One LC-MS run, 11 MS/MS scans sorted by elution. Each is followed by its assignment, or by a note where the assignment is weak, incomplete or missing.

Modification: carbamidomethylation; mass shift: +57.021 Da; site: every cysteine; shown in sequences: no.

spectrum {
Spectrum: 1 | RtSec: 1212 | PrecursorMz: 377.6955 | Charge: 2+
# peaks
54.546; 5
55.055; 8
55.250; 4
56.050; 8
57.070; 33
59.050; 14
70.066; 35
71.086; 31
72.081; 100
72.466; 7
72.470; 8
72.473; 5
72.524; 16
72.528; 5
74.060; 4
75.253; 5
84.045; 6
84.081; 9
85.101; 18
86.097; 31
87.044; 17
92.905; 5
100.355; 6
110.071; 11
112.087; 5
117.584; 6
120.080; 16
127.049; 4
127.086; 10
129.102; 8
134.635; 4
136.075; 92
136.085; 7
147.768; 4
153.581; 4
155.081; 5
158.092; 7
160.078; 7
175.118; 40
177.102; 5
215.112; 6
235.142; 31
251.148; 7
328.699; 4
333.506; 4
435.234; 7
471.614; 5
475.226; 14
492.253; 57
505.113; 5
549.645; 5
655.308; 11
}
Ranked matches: no confident match

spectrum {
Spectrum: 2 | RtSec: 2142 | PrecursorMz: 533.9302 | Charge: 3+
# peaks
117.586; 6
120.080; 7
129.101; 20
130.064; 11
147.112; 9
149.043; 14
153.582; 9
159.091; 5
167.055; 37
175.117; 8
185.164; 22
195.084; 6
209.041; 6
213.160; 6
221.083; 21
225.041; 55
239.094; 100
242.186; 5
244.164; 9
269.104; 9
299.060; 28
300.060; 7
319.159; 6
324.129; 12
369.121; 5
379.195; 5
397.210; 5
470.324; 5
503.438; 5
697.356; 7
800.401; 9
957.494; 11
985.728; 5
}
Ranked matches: unknown

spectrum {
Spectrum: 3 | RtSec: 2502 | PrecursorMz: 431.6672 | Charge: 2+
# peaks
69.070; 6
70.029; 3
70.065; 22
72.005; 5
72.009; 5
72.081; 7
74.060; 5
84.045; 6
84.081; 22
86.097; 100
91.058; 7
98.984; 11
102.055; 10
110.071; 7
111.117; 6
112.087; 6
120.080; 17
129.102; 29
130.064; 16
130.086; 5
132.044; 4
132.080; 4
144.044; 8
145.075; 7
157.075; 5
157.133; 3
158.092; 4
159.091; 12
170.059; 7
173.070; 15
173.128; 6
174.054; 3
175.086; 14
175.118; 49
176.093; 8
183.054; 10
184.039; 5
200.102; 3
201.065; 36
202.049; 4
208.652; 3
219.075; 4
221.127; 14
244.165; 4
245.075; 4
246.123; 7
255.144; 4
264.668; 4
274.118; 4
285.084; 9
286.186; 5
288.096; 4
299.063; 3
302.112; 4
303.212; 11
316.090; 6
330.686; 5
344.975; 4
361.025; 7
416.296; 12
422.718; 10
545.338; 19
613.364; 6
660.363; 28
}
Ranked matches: not identified

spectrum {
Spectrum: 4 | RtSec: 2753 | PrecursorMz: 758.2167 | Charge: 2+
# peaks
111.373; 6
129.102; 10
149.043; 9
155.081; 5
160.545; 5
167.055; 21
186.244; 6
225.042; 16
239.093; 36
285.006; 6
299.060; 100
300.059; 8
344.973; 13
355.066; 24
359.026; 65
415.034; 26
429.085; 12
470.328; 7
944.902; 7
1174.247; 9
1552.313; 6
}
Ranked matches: no confident match

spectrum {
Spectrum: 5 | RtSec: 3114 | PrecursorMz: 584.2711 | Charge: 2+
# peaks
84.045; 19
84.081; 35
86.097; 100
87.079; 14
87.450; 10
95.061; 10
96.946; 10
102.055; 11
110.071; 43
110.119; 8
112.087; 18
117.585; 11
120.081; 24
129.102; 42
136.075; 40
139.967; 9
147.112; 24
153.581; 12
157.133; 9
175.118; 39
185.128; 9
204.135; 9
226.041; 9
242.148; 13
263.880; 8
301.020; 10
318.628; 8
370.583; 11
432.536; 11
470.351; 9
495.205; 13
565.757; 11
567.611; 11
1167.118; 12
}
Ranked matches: no peptide assigned

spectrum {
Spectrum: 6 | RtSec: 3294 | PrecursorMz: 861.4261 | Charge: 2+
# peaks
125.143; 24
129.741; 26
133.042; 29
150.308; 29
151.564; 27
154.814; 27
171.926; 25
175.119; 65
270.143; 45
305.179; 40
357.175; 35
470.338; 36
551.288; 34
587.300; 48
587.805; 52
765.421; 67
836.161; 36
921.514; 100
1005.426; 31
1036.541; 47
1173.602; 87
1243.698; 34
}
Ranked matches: unassigned

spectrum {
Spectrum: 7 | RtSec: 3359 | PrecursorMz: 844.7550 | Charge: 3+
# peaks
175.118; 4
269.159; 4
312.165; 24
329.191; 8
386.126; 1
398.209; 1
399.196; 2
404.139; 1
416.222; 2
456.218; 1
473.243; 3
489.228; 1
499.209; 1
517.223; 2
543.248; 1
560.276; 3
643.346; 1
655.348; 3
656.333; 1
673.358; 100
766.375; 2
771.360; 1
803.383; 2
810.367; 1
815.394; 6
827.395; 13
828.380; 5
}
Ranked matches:
  ITGMQPQAQTLAQGYQENAVDLR: speculative
Matched peaks: 175.118 = y1; 810.367 = b8-NH3; 827.395 = b8

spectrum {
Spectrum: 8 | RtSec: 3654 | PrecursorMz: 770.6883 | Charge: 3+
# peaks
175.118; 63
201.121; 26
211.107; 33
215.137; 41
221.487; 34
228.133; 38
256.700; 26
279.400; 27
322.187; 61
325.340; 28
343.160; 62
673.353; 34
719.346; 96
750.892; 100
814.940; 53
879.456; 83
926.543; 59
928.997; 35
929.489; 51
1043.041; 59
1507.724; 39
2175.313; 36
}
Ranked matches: not identified

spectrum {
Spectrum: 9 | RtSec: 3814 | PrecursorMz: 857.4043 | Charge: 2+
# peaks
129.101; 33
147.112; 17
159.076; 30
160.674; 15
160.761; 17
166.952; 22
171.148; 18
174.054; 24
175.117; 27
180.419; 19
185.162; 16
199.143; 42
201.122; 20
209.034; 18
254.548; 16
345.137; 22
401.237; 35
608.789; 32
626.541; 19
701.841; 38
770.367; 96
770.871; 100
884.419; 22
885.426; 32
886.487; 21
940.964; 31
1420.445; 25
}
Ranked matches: unassigned

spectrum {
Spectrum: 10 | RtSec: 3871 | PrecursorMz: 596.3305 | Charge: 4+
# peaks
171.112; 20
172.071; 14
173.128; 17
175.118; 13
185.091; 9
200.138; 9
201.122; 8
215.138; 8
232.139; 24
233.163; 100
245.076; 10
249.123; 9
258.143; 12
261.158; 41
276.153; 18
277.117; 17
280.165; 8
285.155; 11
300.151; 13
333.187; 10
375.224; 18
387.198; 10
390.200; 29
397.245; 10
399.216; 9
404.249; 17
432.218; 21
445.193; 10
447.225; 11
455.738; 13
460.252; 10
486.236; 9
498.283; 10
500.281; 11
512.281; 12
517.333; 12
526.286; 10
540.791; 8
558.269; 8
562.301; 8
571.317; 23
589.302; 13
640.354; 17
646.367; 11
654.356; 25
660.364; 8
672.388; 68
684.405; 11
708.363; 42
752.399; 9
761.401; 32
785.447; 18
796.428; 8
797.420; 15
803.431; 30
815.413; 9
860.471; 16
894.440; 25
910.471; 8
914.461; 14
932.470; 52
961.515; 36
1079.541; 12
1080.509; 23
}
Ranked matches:
  GLVAAAPLGFVAIEAGWVVTEVGR: tentative
Matched peaks: 171.112 = b2; 175.118 = y1; 232.139 = y2; 460.252 = y4; 660.364 = y6
Probable second peptide in the scan: LGEWLYAEGR [z=2] - 300.151 = b3; 432.218 = y4; 708.363 = y6; 894.440 = y7; 1080.509 = y9

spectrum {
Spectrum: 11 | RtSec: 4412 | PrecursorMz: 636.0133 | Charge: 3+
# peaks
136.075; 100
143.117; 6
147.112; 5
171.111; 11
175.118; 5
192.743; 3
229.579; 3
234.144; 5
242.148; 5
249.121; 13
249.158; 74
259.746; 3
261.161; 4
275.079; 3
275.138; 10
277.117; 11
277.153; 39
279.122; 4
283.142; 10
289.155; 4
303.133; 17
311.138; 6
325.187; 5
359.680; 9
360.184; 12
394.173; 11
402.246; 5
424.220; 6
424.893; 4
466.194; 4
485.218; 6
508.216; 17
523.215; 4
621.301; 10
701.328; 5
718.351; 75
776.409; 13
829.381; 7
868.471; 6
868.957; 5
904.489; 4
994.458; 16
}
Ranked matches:
  VAALPERPEDALLENLR: tentative
Matched peaks: 143.117 = a2; 171.111 = b2; 175.118 = y1; 242.148 = b3; 402.246 = y3; 776.409 = y13^2; 868.471 = y15^2

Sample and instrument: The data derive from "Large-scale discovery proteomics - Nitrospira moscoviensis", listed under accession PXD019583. Sample: Nitrospira moscoviensis. The sample: run type: fraction series; strain: M-1; genome: NZ_CP011801.1; material: cells; medium: NOB mineral salts medium with nitrite; setting: membrane bioreactor, steady state; extract: soluble protein fraction, high pH reversed-phase fractionated; fraction: high pH fraction 5. Digestion of the proteins employed trypsin. Spectrometer: Q Exactive.